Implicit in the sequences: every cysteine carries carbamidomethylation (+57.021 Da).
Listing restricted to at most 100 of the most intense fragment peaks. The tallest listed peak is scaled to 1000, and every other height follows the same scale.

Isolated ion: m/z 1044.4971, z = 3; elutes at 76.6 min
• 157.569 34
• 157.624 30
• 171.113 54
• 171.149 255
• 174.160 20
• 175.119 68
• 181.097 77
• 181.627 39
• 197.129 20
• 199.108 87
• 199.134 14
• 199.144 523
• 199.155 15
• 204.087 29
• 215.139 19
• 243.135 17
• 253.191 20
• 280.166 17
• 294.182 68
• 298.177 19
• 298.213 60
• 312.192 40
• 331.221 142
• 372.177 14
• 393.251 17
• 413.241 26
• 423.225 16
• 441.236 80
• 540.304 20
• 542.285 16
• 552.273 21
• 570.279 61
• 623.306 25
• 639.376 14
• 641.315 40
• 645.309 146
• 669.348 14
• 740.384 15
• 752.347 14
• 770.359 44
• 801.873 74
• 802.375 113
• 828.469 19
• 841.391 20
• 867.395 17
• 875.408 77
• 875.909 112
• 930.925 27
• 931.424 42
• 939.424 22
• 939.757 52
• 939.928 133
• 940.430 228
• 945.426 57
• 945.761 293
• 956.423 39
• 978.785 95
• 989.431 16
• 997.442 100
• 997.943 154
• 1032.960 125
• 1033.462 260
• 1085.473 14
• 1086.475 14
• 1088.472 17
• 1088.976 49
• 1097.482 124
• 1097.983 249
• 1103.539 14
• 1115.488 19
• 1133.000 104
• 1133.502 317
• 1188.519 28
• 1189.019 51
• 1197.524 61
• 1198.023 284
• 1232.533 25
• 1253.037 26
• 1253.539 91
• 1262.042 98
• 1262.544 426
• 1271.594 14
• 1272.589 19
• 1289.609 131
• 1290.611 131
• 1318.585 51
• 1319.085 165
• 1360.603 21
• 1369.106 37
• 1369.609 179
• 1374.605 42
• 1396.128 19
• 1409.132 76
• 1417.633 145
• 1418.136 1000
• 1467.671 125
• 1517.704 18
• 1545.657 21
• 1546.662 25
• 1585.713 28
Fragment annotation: 171.149 = a_2; 175.119 = y_1; 199.144 = b_2; 280.166 = int(VPT-H2O); 294.182 = int(PTI-H2O); 298.177 = int(VPT); 298.213 = b_3; 312.192 = int(PTI); 331.221 = y_2; 372.177 = int(IEE); 441.236 = int(PTIE); 552.273 = y_9(2+); 570.279 = int(PTIEE); 641.315 = int(PTIEEA); 645.309 = y_11(2+); 801.873 = y_14(2+); 802.375 = y_14(2+) 13C; 875.408 = y_15(2+); 875.909 = y_15(2+) 13C; 930.925 = y_16-H2O(2+); 931.424 = y_16-H2O(2+) 13C; 939.928 = y_16(2+); 940.430 = y_16(2+) 13C; 945.426 = y_25(3+); 997.442 = y_17(2+); 997.943 = y_17(2+) 13C; 1032.960 = y_18(2+); 1033.462 = y_18(2+) 13C; 1088.472 = y_19-H2O(2+); 1088.976 = y_19-NH3(2+); 1097.482 = y_19(2+); 1097.983 = y_19(2+) 13C; 1103.539 = y_9; 1133.000 = y_20(2+); 1188.519 = y_21-H2O(2+); 1189.019 = y_21-NH3(2+); 1197.524 = y_21(2+); 1253.037 = y_22-H2O(2+); 1253.539 = y_22-NH3(2+); 1262.042 = y_22(2+); 1271.594 = y_11-H2O; 1272.589 = y_11-NH3; 1289.609 = y_11; 1290.611 = y_11 13C; 1318.585 = y_23(2+); 1360.603 = y_24-NH3(2+); 1369.106 = y_24(2+); 1409.132 = y_25-NH3(2+); 1417.633 = y_25(2+); 1585.713 = y_14-NH3
Candidates:
#1 VVVPTIEEAEADEFPTDGEVTAQEEDRR (99%)
Modified residues: none; Calculated monoisotopic mass: 3130.4578 Da; Matched intensity: 54%; Backbone bonds with an ion: 17 of 27; Precursor neutral mass: 3130.469 Da; Residues whose order the peaks leave open: P15-D17, G18-E19, V20-D26

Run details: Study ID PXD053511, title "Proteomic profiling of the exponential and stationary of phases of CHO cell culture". The sample was prepared from Cricetulus griseus. Experimental condition: strain: CHO-K1GS (non-antibody producing); material: cell pellet; medium: CD FortiCHO with 4 mM L-glutamine; treatment: cycloheximide before harvest; dose: 100 µg/ml for 5 min; time: 96 h (exponential phase). Digested with trypsin. Spectra were recorded on Orbitrap Eclipse using HCD fragmentation.